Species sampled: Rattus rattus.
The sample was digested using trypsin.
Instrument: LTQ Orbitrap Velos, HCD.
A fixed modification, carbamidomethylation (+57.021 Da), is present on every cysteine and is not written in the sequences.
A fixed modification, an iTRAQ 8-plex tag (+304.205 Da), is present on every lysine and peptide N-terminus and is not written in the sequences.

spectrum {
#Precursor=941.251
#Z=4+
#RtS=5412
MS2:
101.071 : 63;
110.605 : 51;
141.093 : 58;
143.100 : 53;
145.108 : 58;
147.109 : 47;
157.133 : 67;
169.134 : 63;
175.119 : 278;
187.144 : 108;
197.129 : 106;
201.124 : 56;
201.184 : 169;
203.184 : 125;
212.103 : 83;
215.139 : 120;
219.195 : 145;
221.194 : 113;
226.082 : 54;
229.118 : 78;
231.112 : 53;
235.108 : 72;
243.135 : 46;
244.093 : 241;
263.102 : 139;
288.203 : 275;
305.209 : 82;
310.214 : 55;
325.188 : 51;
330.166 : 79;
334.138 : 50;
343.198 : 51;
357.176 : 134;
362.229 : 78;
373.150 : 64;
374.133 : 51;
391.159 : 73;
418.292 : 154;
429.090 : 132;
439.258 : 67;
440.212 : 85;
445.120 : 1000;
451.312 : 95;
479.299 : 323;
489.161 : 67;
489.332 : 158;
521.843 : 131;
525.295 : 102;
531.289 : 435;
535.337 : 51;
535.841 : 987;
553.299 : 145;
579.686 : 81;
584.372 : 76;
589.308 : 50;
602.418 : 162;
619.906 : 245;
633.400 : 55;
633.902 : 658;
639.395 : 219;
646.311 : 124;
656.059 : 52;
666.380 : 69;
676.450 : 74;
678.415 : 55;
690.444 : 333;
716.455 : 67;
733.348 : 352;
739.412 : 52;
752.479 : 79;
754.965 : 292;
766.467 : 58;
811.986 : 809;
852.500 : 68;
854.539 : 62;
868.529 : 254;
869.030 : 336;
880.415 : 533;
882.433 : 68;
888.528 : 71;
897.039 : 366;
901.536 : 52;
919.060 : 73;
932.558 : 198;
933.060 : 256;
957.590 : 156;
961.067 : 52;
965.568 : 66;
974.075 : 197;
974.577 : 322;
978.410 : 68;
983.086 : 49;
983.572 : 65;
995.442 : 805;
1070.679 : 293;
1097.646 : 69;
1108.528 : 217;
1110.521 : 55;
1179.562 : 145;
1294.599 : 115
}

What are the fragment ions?
101.071 -> imm. Q | 169.134 -> int. PV-CO | 175.119 -> y1 | 187.144 -> int. TL-CO | 197.129 -> int. PV | 201.124 -> int. LD-CO | 215.139 -> int. TL | 226.082 -> int. EN-H2O | 229.118 -> int. LD | 235.108 -> int. FS | 243.135 -> int. IE | 244.093 -> int. EN | 263.102 -> int. FD | 288.203 -> y2 | 305.209 -> whole tag | 310.214 -> int. IPV | 330.166 -> int. TLD | 334.138 -> int. FDA | 343.198 -> int. LGAT | 357.176 -> int. IEN | 362.229 -> b1 | 391.159 -> int. DQF | 439.258 -> int. PVIE | 479.299 -> b3 2+ | 525.295 -> b2 | 531.289 -> y4 | 535.841 -> b4 2+ | 553.299 -> int. PVIEN | 584.372 -> b5 2+ | 633.902 -> b6 2+ | 646.311 -> y5 | 666.380 -> int. PVIENL | 690.444 -> b7 2+ | 733.348 -> y6 | 754.965 -> b8 2+ | 811.986 -> b9 2+ | 868.529 -> b10 2+ | 869.030 -> b10 2+ 13C | 880.415 -> y7 | 888.528 -> b11-NH3 2+ | 897.039 -> b11 2+ | 932.558 -> b12 2+ | 933.060 -> b12 2+ 13C | 957.590 -> b3 | 974.075 -> b13-H2O 2+ | 974.577 -> b13-NH3 2+ | 978.410 -> y8-NH3 | 983.086 -> b13 2+ | 983.572 -> b13 2+ 13C | 995.442 -> y8 | 1070.679 -> b4 | 1108.528 -> y9 | 1179.562 -> y10 | 1294.599 -> y11

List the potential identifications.
GYKIPVIENLGATLDQFDAIDFSDNEIR [99%]

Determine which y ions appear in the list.
y1, y2, y4, y5, y6, y7, y8, y9, y10 and y11.

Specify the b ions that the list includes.
b1, b2, b3, b4, b5, b6, b7, b8, b9, b10, b11, b12 and b13.

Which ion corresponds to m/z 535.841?
The peak at m/z 535.841 is assigned to b4 2+, which represents the first 4 residues (GYKI), charge 2+.